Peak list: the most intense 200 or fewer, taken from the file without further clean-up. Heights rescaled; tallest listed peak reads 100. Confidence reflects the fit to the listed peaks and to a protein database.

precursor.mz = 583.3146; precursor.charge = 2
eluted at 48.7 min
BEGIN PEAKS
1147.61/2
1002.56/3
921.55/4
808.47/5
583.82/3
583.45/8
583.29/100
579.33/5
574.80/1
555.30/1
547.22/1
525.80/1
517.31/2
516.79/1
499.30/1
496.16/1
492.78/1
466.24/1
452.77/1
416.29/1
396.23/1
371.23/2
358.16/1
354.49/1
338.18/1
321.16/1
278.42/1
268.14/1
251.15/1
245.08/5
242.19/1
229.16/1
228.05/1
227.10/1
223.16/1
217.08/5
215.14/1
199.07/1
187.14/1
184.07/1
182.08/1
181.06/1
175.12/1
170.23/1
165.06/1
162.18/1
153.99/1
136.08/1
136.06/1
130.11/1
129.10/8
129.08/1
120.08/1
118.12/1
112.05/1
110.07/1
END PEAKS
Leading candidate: DEIKTLQRY [99%]
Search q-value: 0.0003
Ion assignments:
182.08,y1
338.18,y2
466.24,y3
579.33,y4
808.47,y6
921.55,y7
525.80,y8++
245.08,b2
358.16,b3
492.78,b8++
321.16,y2-NH3
396.23,y6-NH3++
516.79,y8-H2O++
217.08,a2
574.80,precursor-NH3++
187.14,int(TL-CO)
215.14,int(TL)
242.19,int(IK)
371.23,int(EIK)
499.30,int(TLQR)
136.08,imm(Y)

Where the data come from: Sample species: Homo sapiens. Sample details: material: primary tumor tissue (rectum); clinical group: rectum adenocarcinoma; extract: HLA class I peptides (W6/32 immunoprecipitation). Measurement was carried out with no protease digestion. Measurements were performed with Orbitrap Ascend as the instrument.